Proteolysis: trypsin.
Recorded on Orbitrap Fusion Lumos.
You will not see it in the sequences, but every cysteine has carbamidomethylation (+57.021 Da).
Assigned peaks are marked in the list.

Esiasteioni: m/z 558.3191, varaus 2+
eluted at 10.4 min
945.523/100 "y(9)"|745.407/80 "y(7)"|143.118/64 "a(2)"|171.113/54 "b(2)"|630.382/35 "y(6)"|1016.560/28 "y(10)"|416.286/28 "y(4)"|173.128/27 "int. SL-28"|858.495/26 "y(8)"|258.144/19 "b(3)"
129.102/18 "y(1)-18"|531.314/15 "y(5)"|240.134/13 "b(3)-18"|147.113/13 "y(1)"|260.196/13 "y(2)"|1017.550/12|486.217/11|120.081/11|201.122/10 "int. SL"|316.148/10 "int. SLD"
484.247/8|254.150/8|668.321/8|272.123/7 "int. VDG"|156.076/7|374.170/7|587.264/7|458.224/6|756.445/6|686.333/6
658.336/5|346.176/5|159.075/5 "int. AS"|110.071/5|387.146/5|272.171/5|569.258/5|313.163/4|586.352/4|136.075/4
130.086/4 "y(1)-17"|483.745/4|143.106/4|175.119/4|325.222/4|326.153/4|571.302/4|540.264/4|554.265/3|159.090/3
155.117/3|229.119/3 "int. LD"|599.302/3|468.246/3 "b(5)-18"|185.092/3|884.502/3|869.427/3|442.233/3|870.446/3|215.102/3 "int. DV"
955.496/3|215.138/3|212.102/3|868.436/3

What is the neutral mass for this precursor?
The calculation (m/z − 1.00728) × 2 returns 1114.624 Da.

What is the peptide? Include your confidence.
#1 VASLDVDGVIK: confident

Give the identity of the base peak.
Identity of m/z 945.523: y(9) - the last 9 residues (SLDVDGVIK), charge 1+.

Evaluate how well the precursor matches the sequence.
m/z calculated: 558.3190. Resulting error: +0.2 ppm.